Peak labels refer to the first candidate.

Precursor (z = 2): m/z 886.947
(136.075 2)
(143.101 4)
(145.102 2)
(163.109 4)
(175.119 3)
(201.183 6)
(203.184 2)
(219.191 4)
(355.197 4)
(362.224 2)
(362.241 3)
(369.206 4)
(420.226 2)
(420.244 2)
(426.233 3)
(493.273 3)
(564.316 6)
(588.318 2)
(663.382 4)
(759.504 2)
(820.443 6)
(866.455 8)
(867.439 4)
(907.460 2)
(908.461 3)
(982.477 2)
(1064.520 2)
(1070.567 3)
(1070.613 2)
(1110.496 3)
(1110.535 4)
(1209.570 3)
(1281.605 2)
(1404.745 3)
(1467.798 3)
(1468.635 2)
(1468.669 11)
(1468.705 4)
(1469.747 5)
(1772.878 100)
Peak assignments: 175.12: y1 +R, 1110.50: y10, 1209.57: y11 +V, 362.24: b1 +[+304.2054]-G, 493.27: b2 +M, 564.32: b3 +A, 663.38: b4 +V, 907.46: b6 +ED, 588.32: y5-NH3, 1772.88: p, 136.08: Imm-Y
Call: [+304.2054]-GMAVEDSSSPYGIR (90%)
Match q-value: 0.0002
Measured neutral mass: 1771.879 Da

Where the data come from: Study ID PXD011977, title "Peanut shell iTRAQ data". Biological source: Arachis hypogaea. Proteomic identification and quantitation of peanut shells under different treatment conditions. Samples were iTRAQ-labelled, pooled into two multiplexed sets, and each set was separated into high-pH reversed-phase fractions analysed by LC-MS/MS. Sample details: run type: fraction series; material: shell; extract: high-pH reversed-phase peptide fraction; itraq channels: mixed treatment conditions. Digestion: trypsin. The instrument in this experiment was TripleTOF 5600.